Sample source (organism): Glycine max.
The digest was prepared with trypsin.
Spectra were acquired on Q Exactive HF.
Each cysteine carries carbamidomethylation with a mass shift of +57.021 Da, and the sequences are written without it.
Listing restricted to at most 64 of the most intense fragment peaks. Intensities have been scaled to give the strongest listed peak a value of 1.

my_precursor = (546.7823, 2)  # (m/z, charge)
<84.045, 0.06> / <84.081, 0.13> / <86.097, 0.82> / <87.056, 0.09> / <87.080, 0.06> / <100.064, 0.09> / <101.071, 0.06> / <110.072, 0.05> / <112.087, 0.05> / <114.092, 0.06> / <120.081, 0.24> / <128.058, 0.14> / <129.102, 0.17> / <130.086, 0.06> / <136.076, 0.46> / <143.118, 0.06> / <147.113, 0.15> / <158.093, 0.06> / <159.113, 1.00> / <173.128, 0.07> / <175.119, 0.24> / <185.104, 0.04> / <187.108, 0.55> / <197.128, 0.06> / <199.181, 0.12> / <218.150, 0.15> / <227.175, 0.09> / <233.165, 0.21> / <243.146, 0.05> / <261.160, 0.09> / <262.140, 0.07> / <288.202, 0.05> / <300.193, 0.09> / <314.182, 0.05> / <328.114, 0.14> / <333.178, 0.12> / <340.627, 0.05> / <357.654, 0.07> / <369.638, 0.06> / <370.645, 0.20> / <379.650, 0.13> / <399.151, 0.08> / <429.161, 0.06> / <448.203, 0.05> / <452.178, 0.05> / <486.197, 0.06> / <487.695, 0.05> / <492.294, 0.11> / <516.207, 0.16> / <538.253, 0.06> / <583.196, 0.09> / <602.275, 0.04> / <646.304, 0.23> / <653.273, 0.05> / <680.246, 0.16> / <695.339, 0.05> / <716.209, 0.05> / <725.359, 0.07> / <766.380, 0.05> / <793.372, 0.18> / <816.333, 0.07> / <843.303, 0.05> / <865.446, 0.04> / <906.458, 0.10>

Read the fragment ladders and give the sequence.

A neutral mass of 1091.550 Da follows from the precursor at m/z 546.7823 with charge 2+.

y ladder as read from the C-terminus, with water plus a proton (19.018) as the base:
y1 147.113: +128.095 = K
y2 218.150: +71.037 = A
y3 333.178: +115.028 = D
y4 448.203: +115.025 = D
y6 646.304: +198.101 = a gap, perhaps P + T
y7 793.372: +147.068 = F
y8 906.458: +113.086 = L/I
The gap from the last y ion to the whole peptide (MH+) is 186.10, which corresponds to a gap, perhaps S + V

b-ion ladder, read starting at the N-terminus, from a single proton (1.007):
b2 187.108: +186.101 = a gap, perhaps S + V
b3 300.193: +113.085 = L/I

So far the sequence reads {186.101}LF{198.101}DDAK, with masses in place of the unread parts. Each L may be isoleucine.

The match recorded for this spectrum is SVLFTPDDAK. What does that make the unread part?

Gap 186.101 -> SV (186.100)
Gap 198.101 -> TP (198.100)
The whole peptide comes to 1091.550 Da, against 1091.550 measured.

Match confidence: confident
Assignments: 84.081 K-NH3 immonium | 86.097 L/I immonium | 120.081 F immonium | 129.102 y1-H2O+ | 130.086 y1-NH3+ | 147.113 y1+ | 159.113 a2+ | 187.108 b2+ | 218.150 y2+ | 233.165 int. LF-CO | 261.160 int. LF | 300.193 b3+ | 328.114 int. PDD | 333.178 y3+ | 399.151 int. PDDA | 429.161 int. TPDD | 448.203 y4+ | 646.304 y6+ | 793.372 y7+ | 906.458 y8+